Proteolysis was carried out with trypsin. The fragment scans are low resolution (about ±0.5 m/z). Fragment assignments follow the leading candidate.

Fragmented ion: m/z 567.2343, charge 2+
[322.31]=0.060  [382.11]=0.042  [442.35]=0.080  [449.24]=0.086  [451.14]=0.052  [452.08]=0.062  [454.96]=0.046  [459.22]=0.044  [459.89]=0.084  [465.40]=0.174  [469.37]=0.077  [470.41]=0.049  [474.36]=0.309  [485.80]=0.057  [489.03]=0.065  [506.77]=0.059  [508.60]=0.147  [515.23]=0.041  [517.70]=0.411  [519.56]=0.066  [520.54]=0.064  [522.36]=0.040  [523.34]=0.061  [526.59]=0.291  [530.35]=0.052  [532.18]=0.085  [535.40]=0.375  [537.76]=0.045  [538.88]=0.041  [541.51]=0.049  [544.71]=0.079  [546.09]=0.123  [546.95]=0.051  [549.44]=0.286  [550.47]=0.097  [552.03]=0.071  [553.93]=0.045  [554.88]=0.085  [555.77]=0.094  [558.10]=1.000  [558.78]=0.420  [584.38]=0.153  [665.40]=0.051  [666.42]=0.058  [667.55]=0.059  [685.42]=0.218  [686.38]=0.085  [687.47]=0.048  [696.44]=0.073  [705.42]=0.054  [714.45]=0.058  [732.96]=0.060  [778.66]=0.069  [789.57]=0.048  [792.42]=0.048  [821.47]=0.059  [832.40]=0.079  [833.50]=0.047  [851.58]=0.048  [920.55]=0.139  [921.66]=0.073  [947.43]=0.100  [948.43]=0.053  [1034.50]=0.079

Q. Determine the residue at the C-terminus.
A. R = arginine.

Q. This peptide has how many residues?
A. It has 9 residues.

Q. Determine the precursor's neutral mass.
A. The expression (m/z − 1.00728) × 2 evaluates to 1132.454 Da.

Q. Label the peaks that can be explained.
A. 322.31 = y2+; 469.37 = y3+; 584.38 = y4+; 685.42 = y5+; 832.40 = y6+; 947.43 = y7+; 474.36 = y7++; 1034.50 = y8+; 517.70 = y8++; 449.24 = b4+; 665.40 = b6+; 465.40 = y7-H2O++; 522.36 = a5+; 558.10 = prec-H2O++; 686.38 = y5+ 13C; 833.50 = y6+ 13C; 948.43 = y7+ 13C

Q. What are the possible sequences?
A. VSDM[+15.9949]TDM[+15.9949]FR [99%]

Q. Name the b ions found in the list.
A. b4 and b6.

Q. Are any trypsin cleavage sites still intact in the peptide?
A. No, none.

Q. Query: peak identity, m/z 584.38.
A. That's y4+ at m/z 584.38, in other words the last 4 residues (DMFR), charge 1+.